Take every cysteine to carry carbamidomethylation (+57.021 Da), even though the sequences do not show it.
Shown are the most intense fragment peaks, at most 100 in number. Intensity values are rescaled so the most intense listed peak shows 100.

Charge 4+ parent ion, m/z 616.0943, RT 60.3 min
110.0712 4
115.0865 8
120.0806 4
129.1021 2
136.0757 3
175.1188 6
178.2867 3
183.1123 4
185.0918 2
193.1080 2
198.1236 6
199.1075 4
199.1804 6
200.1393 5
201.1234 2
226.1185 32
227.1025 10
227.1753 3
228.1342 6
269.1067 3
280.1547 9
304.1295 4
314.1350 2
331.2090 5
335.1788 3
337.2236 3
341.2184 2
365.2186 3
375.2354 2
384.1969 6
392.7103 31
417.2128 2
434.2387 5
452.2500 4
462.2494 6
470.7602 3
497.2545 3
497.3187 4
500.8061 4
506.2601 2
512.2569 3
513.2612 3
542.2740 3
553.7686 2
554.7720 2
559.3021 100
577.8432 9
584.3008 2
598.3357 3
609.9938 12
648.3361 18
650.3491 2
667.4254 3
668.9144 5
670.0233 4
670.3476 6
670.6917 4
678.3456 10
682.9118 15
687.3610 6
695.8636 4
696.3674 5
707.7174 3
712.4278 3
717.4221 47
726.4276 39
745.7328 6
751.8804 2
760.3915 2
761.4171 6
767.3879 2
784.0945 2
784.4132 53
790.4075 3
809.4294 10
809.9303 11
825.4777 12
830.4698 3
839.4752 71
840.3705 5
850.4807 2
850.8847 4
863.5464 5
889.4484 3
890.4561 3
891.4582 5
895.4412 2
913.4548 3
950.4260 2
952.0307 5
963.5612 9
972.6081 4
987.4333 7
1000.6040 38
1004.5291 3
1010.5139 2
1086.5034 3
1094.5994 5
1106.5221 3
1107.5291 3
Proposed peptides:
1. RIINLGPVHPGPLSPEPQPMGVR: 99%
PTMs: none
Monoisotopic mass: 2460.3424 Da
Error: +2.3 ppm
Backbone bonds with an ion: 14 of 22
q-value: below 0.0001
From protein: Type 1 phosphatidylinositol 4,5-bisphosphate 4-phosphatase (PIP4P1, Q86T03)
Position in protein: 149-171
Organism: Homo sapiens
Order taken from the database: R1-N4, L5-G6, P7-V8, P10-G11, P12-L13, G21-V22
Peak identities: immonium H at 110.0712; y1+ at 175.1188; int LS-H2O at 183.1123; int SP at 185.0918; int PQ-CO at 198.1236; int PE-CO at 199.1075; int II-CO at 199.1804; int IN-CO at 200.1393; int LS at 201.1234; int PQ at 226.1185; int PE at 227.1025; int II at 227.1753; int IN at 228.1342; y5++ at 280.1547; int SPE at 314.1350; y3+ at 331.2090; int IIN at 341.2184; int PGPL at 365.2186; y7-NH3++ at 384.1969; y7++ at 392.7103; int PGPLS at 452.2500; y4+ at 462.2494; b4+ at 497.3187; b9++ at 500.8061; y5-NH3+ at 542.2740; y5+ at 559.3021; b11++ at 577.8432; b6+ at 667.4254; b13++ at 682.9118; y6+ at 687.3610; b14-H2O++ at 717.4221; b14++ at 726.4276; y7-NH3+ at 767.3879; y7+ at 784.4132; b16-H2O++ at 830.4698; b16++ at 839.4752; b8+ at 863.5464; y17-NH3++ at 889.4484; y8-H2O+ at 895.4412; y8+ at 913.4548; b18++ at 952.0307; a9+ at 972.6081; b9+ at 1000.6040; y9+ at 1010.5139

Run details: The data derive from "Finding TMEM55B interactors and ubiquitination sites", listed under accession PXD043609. Derived from Homo sapiens. The peptides come from proteins digested with trypsin. The measurements used Orbitrap Fusion Lumos as the mass spectrometer and HCD for fragmentation.